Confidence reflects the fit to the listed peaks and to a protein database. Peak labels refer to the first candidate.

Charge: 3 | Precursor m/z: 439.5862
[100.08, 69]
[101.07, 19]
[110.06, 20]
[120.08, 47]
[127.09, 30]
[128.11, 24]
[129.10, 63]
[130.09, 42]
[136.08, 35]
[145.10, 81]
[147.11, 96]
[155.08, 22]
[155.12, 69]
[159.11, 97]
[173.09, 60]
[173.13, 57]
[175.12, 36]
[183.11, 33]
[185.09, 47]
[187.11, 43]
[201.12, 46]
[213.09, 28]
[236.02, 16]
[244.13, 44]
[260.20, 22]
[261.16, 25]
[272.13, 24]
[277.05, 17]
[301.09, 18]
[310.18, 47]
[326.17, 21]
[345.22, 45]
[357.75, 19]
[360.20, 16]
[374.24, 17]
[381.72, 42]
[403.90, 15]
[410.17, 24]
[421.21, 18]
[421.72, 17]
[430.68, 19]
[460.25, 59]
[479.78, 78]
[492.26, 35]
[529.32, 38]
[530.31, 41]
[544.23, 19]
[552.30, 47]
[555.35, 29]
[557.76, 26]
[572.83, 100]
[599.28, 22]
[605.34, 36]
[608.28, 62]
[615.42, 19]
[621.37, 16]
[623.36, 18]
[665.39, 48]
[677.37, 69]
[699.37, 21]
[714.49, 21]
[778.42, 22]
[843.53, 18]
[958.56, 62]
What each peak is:
| m/z | ion |
|---|---|
| 147.11 | y1 |
| 260.20 | y2 |
| 615.42 | y5 |
| 714.49 | y6 |
| 357.75 | y6(2+) |
| 843.53 | y7 |
| 958.56 | y8 |
| 479.78 | y8(2+) |
| 529.32 | y9(2+) |
| 572.83 | y10(2+) |
| 623.36 | y11(2+) |
| 173.09 | b2 |
| 129.10 | y1-18 |
| 130.09 | y1-17 |
| 155.08 | b2-18 |
| 145.10 | a2 |
Match: ATSVDEVK(+57.02)AVIK
Reliability: leaning, 70%

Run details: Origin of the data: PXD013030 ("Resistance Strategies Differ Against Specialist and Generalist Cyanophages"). Sample conditions: organism: Synechococcus; treatment: cyanophage infection. The enzyme used for digestion was trypsin. Instrument = Q Exactive; fragmentation = HCD.